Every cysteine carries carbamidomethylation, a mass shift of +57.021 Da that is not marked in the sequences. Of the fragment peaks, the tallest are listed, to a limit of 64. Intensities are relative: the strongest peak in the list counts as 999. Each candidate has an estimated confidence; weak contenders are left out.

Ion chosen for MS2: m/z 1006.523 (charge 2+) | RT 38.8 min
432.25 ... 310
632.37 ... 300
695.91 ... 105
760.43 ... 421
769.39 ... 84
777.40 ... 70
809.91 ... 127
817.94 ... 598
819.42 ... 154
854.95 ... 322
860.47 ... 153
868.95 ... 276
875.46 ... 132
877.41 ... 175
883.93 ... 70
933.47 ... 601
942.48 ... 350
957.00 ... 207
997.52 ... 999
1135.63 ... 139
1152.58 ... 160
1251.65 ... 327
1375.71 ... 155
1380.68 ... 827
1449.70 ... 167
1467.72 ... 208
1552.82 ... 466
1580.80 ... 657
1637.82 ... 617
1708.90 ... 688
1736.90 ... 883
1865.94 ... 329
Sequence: VYDDEVRKFVESLGVEK (confident, 99%)
Formula: C90H142N22O30 | Measured neutral mass: 2011.031 Da
Ions assigned:
432.25 ... 310 "y(4)"
632.37 ... 300 "y(6)"
695.91 ... 105 "y(12)++"
760.43 ... 421 "y(13)++"
769.39 ... 84 "n/a"
777.40 ... 70 "n/a"
809.91 ... 127 "n/a"
817.94 ... 598 "y(14)++"
819.42 ... 154 "b(14)++"
854.95 ... 322 "n/a"
860.47 ... 153 "y(8)"
868.95 ... 276 "b(15)++"
875.46 ... 132 "y(15)++"
877.41 ... 175 "b(7)"
883.93 ... 70 "n/a"
933.47 ... 601 "b(16)++"
942.48 ... 350 "n/a"
957.00 ... 207 "y(16)++"
997.52 ... 999 "prec-H2O++"
1135.63 ... 139 "y(10)"
1152.58 ... 160 "b(9)"
1251.65 ... 327 "b(10)"
1375.71 ... 155 "n/a"
1380.68 ... 827 "b(11)"
1449.70 ... 167 "b(12)-H2O"
1467.72 ... 208 "b(12)"
1552.82 ... 466 "a(13)"
1580.80 ... 657 "b(13)"
1637.82 ... 617 "b(14)"
1708.90 ... 688 "a(15)"
1736.90 ... 883 "b(15)"
1865.94 ... 329 "b(16)"

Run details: Source species: Arabidopsis thaliana. Recorded for this sample: strain: Col-0; time: 2.5 weeks growth; medium: soil, 16 hour photoperiod. Cleavage enzyme: trypsin. The instrument used was Q Exactive.